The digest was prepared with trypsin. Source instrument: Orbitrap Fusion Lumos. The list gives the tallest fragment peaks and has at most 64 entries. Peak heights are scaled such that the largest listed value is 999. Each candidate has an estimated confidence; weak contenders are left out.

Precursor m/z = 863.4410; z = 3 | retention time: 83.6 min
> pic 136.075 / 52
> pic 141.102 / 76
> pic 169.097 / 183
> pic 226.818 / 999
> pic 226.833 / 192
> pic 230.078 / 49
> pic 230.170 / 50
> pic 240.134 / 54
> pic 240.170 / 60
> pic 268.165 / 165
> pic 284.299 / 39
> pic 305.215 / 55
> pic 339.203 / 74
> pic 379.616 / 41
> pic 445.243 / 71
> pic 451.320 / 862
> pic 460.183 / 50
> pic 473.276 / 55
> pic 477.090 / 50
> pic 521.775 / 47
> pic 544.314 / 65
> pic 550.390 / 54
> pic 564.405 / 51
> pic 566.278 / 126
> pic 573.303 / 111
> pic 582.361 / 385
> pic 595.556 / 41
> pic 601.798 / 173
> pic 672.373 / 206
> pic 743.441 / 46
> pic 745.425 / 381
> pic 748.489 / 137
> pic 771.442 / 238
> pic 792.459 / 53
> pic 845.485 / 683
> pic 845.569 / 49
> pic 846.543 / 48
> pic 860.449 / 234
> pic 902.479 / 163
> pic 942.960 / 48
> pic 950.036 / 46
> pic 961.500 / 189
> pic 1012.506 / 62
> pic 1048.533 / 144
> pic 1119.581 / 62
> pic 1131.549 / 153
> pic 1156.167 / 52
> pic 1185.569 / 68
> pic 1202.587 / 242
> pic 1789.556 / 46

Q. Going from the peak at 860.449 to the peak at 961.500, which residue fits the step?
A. Peak-to-peak difference 101.051; matches threonine (T), residue mass 101.048.

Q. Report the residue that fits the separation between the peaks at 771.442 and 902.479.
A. The step is 131.037; methionine (M) has residue mass 131.040 and matches it.

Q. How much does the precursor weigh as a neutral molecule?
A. M = (m/z − 1.00728) × 3 = 2587.301 Da.

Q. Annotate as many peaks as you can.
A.
451.32	y1
582.36	y2
745.43	y3
860.45	y4
961.50	y5
1048.53	y6
473.28	b4
544.31	b5
672.37	b6
771.44	b7
902.48	b8
1131.55	b10
1202.59	b11
1185.57	b11-NH3
743.44	a7
141.10	int(AP-CO)
169.10	int(AP)
230.08	int(ND)
240.13	int(APA)
268.17	int(PAV)
339.20	int(APAV)
445.24	int(PYIA)
460.18	int(VMND)
573.30	int(PYIAQ)
136.08	Imm-Y
305.22	tag ion

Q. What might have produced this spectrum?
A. VPYIAQVMNDAPAVASTDYMK[TMTpro]
Conf.: high, 99%

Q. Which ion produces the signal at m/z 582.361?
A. Assignment for m/z 582.361: y2, i.e. the last 2 residues (MK), charge 1+.

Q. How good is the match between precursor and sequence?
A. The error is +1.0 ppm, given a calculated m/z of 863.4402.